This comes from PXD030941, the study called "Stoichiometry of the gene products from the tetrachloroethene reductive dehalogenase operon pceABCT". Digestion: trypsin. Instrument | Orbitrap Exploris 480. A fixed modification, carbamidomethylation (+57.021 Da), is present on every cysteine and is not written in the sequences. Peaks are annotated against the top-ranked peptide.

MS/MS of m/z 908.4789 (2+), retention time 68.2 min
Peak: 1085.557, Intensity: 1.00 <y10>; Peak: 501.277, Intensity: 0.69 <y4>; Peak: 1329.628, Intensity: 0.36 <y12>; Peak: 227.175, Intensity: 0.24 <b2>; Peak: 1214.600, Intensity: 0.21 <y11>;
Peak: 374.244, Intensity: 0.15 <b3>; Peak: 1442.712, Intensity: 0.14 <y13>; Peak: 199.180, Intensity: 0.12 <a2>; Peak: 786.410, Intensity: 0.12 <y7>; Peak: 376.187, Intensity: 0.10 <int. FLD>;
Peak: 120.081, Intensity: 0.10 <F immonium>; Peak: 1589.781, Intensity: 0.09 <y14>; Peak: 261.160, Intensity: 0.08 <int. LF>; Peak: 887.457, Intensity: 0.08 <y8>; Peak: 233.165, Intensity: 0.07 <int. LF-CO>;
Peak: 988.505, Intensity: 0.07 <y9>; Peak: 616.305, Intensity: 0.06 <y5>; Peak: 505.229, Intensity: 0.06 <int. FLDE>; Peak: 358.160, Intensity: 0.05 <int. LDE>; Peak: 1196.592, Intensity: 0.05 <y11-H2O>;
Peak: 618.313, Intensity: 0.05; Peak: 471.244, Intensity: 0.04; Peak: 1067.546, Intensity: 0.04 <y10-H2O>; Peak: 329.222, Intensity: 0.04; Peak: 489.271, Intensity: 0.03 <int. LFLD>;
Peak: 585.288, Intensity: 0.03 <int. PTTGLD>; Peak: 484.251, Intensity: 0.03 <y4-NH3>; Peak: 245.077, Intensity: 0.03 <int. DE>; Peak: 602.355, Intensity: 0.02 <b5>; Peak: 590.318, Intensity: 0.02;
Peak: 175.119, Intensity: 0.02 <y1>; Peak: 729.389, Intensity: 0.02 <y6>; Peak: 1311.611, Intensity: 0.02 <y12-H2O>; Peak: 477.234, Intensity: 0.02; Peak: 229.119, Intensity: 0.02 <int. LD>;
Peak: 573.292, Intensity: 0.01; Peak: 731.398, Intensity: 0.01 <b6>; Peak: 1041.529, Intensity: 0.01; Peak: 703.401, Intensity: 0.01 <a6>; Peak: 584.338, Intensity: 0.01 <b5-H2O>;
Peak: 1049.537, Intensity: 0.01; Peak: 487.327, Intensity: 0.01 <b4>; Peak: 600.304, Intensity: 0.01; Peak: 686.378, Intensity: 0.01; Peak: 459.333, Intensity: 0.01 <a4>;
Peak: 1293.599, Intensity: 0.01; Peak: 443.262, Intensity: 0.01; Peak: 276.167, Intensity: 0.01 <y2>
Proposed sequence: ILFLDEPTTGLDPQTR, confident
Modifications: none | Molecular formula: C81H130N20O27 | Calculated monoisotopic mass: 1814.9414 Da | Error: +1.0 ppm | Explained intensity: 94% | Residues whose order the peaks leave open: P13-Q14